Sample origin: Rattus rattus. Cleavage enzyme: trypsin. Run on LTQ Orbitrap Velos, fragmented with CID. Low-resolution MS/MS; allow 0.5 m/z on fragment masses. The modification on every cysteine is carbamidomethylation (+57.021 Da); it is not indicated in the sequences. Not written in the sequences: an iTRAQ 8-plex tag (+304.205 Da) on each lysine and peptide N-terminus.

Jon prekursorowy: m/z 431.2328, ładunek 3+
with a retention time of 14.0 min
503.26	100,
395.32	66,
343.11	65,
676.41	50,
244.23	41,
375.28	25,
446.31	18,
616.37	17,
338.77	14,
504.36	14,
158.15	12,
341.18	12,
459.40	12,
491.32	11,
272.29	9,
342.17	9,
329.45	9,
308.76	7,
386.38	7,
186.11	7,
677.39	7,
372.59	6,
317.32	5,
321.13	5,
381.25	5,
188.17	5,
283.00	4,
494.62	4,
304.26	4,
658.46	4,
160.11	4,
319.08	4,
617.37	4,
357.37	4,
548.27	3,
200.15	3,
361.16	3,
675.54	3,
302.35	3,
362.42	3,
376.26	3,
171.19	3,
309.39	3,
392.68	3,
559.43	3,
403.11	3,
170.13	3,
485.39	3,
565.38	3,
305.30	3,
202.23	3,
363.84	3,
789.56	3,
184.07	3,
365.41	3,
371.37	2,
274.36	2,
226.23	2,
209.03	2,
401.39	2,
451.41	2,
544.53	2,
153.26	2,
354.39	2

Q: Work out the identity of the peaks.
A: 158.15 is y1-NH3 | 304.26 is y2 | 308.76 is y6++ | 338.77 is b4++ | 375.28 is y3 | 376.26 is y3 M+1 | 395.32 is b5++ | 401.39 is y8++ | 446.31 is y4 | 459.40 is b7++ | 491.32 is b2 | 503.26 is y5 | 504.36 is y5 M+1 | 548.27 is b3 | 616.37 is y6 | 617.37 is y6 M+1 | 676.41 is b4 | 677.39 is b4 M+1 | 789.56 is b5

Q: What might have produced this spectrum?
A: GEGQLGAAER
ID confidence: 99%

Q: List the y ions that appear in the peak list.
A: y2, y3, y4, y5, y6 and y8.

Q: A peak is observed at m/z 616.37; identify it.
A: Peak at m/z 616.37, assigned y6: the last 6 residues (LGAAER), charge 1+.

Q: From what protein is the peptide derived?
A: Elongation factor 2 (Eef2, P05197, Rattus norvegicus), residues 240 to 249.

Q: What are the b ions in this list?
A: b2, b3, b4, b5 and b7.